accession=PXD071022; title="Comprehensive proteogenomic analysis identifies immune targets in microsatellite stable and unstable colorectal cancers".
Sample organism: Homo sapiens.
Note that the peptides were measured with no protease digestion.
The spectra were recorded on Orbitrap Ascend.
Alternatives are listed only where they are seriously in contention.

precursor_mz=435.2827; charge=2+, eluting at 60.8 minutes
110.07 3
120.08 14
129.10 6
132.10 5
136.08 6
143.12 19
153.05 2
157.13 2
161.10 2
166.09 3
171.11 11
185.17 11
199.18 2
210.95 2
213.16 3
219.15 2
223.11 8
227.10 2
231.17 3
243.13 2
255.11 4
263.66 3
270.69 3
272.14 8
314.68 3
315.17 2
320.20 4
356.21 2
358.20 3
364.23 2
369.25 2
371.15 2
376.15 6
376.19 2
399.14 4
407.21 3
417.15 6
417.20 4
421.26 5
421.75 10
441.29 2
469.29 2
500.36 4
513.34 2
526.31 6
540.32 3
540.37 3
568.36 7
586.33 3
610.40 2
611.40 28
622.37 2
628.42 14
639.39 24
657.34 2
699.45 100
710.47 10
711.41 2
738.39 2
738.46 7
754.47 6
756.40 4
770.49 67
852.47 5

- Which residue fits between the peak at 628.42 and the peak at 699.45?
  Delta = 71.03; match: alanine (A) (residue mass 71.04).

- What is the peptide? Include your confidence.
  VAAQRLVL
Probability: 99%

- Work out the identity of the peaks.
  132.10 is y1, 143.12 is a2, 171.11 is b2, 213.16 is y2-H2O, 231.17 is y2, 263.66 is b5²⁺, 320.20 is b6²⁺, 356.21 is AQR internal, 469.29 is AQRL internal, 500.36 is y4, 526.31 is b5, 611.40 is a6, 622.37 is b6-NH3, 628.42 is y5, 639.39 is b6, 699.45 is y6, 710.47 is a7, 738.46 is b7, 770.49 is y7

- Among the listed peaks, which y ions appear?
  y1, y2, y4, y5, y6 and y7.

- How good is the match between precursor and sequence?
  A theoretical m/z of 435.2820 puts the error at +1.6 ppm.